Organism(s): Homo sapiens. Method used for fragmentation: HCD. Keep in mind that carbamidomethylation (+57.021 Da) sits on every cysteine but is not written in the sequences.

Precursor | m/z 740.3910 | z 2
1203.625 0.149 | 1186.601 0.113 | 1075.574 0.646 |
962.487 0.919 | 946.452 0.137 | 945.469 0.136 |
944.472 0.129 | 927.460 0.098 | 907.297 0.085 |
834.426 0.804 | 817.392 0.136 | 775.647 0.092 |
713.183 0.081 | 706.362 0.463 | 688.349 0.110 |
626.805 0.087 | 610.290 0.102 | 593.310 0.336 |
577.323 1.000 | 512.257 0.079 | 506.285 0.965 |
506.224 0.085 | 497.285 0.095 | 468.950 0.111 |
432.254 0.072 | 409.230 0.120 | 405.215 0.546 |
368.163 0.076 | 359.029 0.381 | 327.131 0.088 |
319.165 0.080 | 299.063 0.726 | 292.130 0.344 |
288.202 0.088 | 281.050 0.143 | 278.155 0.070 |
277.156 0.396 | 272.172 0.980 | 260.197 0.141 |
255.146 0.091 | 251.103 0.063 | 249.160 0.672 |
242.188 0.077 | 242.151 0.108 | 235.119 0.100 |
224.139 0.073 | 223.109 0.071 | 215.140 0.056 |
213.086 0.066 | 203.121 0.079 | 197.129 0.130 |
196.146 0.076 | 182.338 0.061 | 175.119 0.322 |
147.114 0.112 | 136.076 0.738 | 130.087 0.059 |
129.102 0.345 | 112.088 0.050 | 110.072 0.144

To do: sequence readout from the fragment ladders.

The precursor has m/z 740.3910 and charge 2+, which gives a neutral mass of 1478.767 Da.

The y-ion series, read from the C-terminus, with a start of 19.018 (water plus a proton):
y1 175.119: +156.101 = R
y2 272.172: +97.053 = P
y3 409.230: +137.058 = H
y4 506.285: +97.055 = P
y5 577.323: +71.038 = A
y6 706.362: +129.039 = E
y7 834.426: +128.064 = Q
y8 962.487: +128.061 = Q
y9 1075.574: +113.087 = L/I
y10 1203.625: +128.051 = Q
Subtract the last y ion from the whole peptide (MH+): 276.15 = possibly L/I + Y (order not shown)

b fragments, read from the N-terminus, starting with one proton (1.007):
b2 277.156: +276.149 = possibly L/I + Y (order not shown)
b3 405.215: +128.059 = Q

Sequence with mass gaps: [276.149 Da]QLQQEAPHPR. L stands for leucine or isoleucine, which have the same mass.

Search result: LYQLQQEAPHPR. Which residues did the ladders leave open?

276.149: LY, 276.147 by calculation
Calculated mass 1478.763 Da; observed 1478.767 Da.

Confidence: 0.99
What each peak is: 175.119 [y1], 272.172 [y2], 409.230 [y3], 506.285 [y4], 577.323 [y5], 706.362 [y6], 834.426 [y7], 962.487 [y8], 1075.574 [y9], 1203.625 [y10], 277.156 [b2], 405.215 [b3], 255.146 [y2-NH3], 688.349 [y6-H2O], 817.392 [y7-NH3], 944.472 [y8-H2O], 1186.601 [y10-NH3], 593.310 [y10-H2O++], 249.160 [a2], 235.119 [int(PH)], 242.151 [int(QL)], 292.130 [int(YQ)], 110.072 [Imm-H], 112.088 [Imm-R-NH3], 136.076 [Imm-Y], 945.469 [y8-H2O isotope]